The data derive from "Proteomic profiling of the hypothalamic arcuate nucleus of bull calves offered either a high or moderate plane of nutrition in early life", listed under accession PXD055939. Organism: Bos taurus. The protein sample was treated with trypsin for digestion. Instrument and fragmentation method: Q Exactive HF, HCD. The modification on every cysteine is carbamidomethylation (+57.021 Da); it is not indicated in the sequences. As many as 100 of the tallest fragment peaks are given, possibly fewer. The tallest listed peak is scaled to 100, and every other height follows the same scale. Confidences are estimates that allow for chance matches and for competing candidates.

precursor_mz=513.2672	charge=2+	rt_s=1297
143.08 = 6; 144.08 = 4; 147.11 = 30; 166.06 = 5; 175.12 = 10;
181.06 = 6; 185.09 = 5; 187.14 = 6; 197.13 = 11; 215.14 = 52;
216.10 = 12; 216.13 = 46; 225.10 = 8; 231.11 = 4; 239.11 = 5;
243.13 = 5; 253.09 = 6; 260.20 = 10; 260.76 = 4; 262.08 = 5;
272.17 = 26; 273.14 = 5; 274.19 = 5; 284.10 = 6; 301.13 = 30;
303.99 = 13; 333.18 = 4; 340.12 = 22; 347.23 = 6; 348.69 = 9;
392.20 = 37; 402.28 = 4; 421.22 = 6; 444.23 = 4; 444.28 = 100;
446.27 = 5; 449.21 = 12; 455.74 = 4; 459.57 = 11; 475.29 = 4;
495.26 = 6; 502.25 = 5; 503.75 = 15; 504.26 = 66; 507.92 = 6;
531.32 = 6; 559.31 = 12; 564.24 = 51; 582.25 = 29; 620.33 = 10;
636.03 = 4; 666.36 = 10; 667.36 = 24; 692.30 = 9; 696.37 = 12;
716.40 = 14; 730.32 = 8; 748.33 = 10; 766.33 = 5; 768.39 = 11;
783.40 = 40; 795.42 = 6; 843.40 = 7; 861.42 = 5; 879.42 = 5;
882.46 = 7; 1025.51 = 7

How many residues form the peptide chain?
The peptide has 9 residues.

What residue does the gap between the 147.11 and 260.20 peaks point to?
The residue mass of leucine or isoleucine (L/I) is 113.08, which matches the gap of 113.09.

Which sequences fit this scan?
EISHDPSLK [0.99]

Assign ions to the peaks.
m/z 147.11: y1+
m/z 185.09: int(PS)
m/z 215.14: a2+
m/z 225.10: int(SH)
m/z 243.13: b2+
m/z 253.09: int(HD)
m/z 260.20: y2+
m/z 340.12: int(SHD)
m/z 347.23: y3+
m/z 348.69: y6++
m/z 392.20: y7++
m/z 444.28: y4+
m/z 449.21: b4-H2O+
m/z 504.26: parent-H2O++
m/z 559.31: y5+
m/z 564.24: b5-H2O+
m/z 582.25: b5+
m/z 696.37: y6+
m/z 748.33: b7-H2O+
m/z 783.40: y7+
m/z 861.42: b8-H2O+
m/z 879.42: b8+